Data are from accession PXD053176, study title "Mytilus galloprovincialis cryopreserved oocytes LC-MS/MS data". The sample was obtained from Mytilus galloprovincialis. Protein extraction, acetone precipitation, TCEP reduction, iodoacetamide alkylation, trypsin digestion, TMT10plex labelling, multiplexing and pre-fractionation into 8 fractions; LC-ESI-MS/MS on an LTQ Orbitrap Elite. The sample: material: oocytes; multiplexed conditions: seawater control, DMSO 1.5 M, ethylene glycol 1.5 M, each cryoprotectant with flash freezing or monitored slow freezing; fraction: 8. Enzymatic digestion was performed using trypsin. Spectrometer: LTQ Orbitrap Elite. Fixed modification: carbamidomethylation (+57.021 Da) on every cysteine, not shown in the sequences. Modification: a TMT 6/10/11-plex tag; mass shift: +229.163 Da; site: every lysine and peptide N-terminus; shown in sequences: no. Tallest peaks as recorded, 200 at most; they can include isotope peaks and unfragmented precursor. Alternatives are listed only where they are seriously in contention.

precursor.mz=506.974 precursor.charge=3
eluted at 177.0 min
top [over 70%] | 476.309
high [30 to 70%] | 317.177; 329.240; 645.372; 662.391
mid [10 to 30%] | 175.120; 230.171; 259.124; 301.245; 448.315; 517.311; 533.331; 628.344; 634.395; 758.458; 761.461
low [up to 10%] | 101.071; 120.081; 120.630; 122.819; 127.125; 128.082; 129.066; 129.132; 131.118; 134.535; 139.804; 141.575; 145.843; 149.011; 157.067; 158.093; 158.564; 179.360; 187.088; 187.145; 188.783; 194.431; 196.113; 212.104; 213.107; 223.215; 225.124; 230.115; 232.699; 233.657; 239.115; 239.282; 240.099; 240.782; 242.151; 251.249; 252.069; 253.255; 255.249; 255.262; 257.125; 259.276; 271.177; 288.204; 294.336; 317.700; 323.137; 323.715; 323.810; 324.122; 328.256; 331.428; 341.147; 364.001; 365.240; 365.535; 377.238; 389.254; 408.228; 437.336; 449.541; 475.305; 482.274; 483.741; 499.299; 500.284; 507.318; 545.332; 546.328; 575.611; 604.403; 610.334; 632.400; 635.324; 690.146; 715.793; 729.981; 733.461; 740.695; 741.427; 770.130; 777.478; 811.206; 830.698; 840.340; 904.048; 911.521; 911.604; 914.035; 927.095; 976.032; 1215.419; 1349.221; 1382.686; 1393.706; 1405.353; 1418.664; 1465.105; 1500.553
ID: VFWVLQQTLR
Estimated probability: 0.99
Modifications: only the fixed ones | Calculated monoisotopic mass: 1517.8921 Da | Bonds covered: 9 of 9
Ions assigned:
ion	m/z
Q immonium	101.071
F immonium	120.081
tag reporter	127.125
tag reporter	129.132
y1-NH3	158.093
y1	175.120
internal-QT-H2O	212.104
internal-QT-H2O 13C	213.107
internal-QT	230.115
intact tag	230.171
internal-LQ	242.151
internal-QQ	257.125
y2-NH3	271.177
y2	288.204
a1	301.245
b1	329.240
y3	389.254
a2	448.315
b2	476.309
y4-H2O	499.299
y4-NH3	500.284
y4	517.311
y5-NH3	628.344
a3	634.395
y5	645.372
b3	662.391
a4	733.461
y6-NH3	741.427
y6	758.458
b4	761.461